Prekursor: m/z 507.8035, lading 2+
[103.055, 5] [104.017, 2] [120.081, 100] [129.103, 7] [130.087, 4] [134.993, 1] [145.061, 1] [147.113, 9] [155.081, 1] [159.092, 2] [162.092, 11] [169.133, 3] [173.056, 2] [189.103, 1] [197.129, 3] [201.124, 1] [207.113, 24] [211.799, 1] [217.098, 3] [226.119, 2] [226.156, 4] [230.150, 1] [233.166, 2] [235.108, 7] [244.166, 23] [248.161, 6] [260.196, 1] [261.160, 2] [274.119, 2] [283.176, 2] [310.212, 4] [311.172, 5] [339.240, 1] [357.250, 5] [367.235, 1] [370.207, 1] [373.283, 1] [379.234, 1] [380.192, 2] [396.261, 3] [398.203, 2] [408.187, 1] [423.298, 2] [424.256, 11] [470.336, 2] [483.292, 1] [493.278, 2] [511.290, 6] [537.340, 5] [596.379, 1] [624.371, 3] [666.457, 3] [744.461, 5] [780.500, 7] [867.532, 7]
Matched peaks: 120.081 imm F, 129.103 y1-H2O, 130.087 y1-NH3, 145.061 internal SG, 147.113 y1, 155.081 internal GP, 169.133 internal PV-CO, 197.129 internal PV, 207.113 a2, 217.098 b2-H2O, 226.156 y2-H2O, 235.108 b2, 244.166 y2, 274.119 b3-H2O, 310.212 internal PVI, 311.172 internal GGPV, 339.240 y3-H2O, 357.250 y3, 367.235 internal GPVI, 423.298 internal PVII, 470.336 y4, 666.457 y6, 780.500 y8, 867.532 y9
Candidates:
  FSGGPVIIPK (very high)
Modified residues: none
Elemental formula: C49H79N11O12
Monoisotopic mass: 1013.5910 Da
Intensity explained: 72%
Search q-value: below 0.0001
From protein: Lactate utilization protein C (lutC, O32259)
Position in protein: 85-94
Taxon: Bacillus subtilis
Precursor neutral mass: 1013.592 Da

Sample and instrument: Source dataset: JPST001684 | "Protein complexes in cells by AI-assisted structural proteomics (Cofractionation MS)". The sample was taken from Bacillus subtilis subsp. subtilis str. 168. Sample conditions: strain: 168. The proteins underwent trypsin digestion. Instrument of acquisition: Q Exactive.